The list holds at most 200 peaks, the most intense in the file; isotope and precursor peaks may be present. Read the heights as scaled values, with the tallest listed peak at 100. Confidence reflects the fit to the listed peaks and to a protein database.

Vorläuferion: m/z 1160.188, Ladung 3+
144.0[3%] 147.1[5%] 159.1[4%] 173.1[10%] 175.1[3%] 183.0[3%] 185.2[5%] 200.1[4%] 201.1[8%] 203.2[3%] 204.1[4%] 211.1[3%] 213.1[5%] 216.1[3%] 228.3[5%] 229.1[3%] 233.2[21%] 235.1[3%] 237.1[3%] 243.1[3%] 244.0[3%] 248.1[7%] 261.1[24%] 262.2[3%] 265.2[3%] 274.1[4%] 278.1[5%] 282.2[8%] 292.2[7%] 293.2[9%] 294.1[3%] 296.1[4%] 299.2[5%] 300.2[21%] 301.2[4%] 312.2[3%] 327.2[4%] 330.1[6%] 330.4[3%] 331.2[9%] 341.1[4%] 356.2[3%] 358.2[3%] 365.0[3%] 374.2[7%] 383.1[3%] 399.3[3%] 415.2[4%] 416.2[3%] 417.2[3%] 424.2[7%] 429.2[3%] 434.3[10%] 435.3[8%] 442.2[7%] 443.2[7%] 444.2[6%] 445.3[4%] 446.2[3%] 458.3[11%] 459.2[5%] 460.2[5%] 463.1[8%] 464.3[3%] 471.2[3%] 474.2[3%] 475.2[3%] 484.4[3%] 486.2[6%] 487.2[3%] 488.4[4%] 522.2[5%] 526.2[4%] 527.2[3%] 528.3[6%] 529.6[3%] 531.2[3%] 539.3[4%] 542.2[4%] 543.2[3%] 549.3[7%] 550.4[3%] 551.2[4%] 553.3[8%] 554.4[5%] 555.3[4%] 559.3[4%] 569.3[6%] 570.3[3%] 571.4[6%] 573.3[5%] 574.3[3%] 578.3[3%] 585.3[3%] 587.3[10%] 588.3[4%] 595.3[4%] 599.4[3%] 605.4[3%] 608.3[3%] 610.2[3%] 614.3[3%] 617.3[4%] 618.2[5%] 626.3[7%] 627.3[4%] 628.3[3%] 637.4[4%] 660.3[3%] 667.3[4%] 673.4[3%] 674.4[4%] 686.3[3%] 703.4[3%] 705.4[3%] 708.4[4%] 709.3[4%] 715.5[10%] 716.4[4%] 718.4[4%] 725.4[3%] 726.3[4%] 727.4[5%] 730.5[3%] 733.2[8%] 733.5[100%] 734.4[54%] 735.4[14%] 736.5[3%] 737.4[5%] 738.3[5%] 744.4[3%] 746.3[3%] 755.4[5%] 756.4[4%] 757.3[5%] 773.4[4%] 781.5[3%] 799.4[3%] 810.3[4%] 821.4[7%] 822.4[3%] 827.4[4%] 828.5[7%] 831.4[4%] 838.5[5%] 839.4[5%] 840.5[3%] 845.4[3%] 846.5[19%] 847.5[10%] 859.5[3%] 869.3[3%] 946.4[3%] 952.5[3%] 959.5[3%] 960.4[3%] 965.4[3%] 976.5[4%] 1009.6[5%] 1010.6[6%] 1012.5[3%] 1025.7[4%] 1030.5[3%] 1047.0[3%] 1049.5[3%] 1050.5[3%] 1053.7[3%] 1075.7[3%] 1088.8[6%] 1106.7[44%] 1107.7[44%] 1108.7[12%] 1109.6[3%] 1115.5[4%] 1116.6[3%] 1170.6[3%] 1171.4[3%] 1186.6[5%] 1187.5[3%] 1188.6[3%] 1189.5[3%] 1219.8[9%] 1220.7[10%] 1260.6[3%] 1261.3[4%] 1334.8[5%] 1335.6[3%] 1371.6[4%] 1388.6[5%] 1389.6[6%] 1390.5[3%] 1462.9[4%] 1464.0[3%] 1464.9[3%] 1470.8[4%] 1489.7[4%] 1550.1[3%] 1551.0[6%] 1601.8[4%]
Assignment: SDPYYENC(+57.02)C(+57.02)AGAVLSLESGADLPYLPSDWTK
Confidence: almost certain
Modifications: carbamidomethylation on C8 and carbamidomethylation on C9
Elemental formula: C153H224N36O53S2
Calculated monoisotopic mass: 3477.5381 Da
Matched intensity: 29%
Bond coverage: 17 of 30
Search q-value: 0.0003
Explained peaks: y6 at 733.5, y6 13C at 734.4, y9 at 1106.7, b3 at 300.2, y7 at 846.5, y7 13C at 847.5, y6-H2O at 715.5, y3 at 434.3, y10 at 1219.8, y4 at 549.3, y2 at 248.1, b5 at 626.3, y1 at 147.1, b12 at 1388.6, b6 at 755.4, y8 at 1009.6, y13 at 1462.9, y4 13C at 550.4, y13 13C at 1464.0, b10 at 1260.6, b2 at 203.2, b7 at 869.3

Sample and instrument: Protein cleavage by trypsin. Fragmentation mode: HCD. Fragment tolerance: 0.5 m/z.